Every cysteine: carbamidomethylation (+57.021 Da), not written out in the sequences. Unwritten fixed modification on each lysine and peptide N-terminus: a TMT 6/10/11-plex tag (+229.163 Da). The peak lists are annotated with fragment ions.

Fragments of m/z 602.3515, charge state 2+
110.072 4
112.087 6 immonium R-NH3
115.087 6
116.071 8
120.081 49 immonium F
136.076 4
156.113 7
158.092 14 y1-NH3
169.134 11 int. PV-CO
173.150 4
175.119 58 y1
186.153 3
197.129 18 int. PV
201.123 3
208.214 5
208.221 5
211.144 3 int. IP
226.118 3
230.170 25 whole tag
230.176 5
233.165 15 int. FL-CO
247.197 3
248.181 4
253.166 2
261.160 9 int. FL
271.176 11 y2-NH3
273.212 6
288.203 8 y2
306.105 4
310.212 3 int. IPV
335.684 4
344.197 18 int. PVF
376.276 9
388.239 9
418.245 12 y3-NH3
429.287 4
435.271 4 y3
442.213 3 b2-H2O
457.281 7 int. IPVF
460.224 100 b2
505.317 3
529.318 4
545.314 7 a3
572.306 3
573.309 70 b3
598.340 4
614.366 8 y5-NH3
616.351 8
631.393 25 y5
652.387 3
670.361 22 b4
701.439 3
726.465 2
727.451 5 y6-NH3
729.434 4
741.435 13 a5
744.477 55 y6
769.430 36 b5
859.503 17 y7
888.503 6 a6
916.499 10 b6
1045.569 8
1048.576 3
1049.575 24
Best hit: DDIPVFLR
P(correct): 0.99
Not ruled out: n/a
Theoretical neutral mass: 1202.6862 Da | Error: +1.9 ppm | Intensity explained: 79% | Cleavages seen: 7 of 7 | From protein: Ataxin-10 (ATXN10, Q9UBB4) | Taxon: Homo sapiens

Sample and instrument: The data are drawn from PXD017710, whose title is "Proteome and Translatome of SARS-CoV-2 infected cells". The sample was obtained from Homo sapiens. Digestion: trypsin. Run on Q Exactive HF, fragmented with HCD.